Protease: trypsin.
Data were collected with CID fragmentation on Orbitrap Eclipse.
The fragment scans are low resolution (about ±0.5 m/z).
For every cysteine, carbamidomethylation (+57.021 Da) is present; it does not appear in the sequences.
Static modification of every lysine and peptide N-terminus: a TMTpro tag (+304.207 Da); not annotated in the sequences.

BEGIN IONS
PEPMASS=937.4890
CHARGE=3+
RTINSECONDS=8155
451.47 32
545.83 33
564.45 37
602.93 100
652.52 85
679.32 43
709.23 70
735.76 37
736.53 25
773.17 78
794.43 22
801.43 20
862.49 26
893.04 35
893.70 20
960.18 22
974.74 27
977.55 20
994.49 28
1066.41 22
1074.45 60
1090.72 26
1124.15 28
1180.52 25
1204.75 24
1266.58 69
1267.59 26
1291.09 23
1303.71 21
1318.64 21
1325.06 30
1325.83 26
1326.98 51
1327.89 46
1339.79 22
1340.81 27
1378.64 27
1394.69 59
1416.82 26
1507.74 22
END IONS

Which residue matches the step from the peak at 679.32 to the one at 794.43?
Taking the difference yields 115.11, in agreement with aspartate (D), residue mass 115.03.

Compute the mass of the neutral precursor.
Applying (m/z − 1.00728) × 3 yields 2809.445 Da.

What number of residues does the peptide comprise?
The peptide has 22 residues.

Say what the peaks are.
545.83 is b7++, 602.93 is b8++, 652.52 is b9++, 679.32 is y5, 709.23 is b10++, 773.17 is b11++, 794.43 is y6, 801.43 is b12++, 977.55 is b6, 994.49 is y8, 1066.41 is b17++, 1090.72 is b7, 1204.75 is b8, 1266.58 is y11, 1267.59 is y11 13C, 1303.71 is b9, 1318.64 is b21++, 1394.69 is y12, 1416.82 is b10, 1507.74 is y13

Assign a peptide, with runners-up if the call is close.
RSSNEVLNVIQGNTTVDELMMR - confident

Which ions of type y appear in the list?
y5, y6, y8, y11, y12 and y13.

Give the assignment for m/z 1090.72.
The signal at m/z 1090.72 is annotated b7: the first 7 residues (RSSNEVL), charge 1+.

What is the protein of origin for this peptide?
FAS-associated factor 1 (FAF1, Q9UNN5), residues 458 to 479.

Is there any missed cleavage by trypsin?
1, located after R1.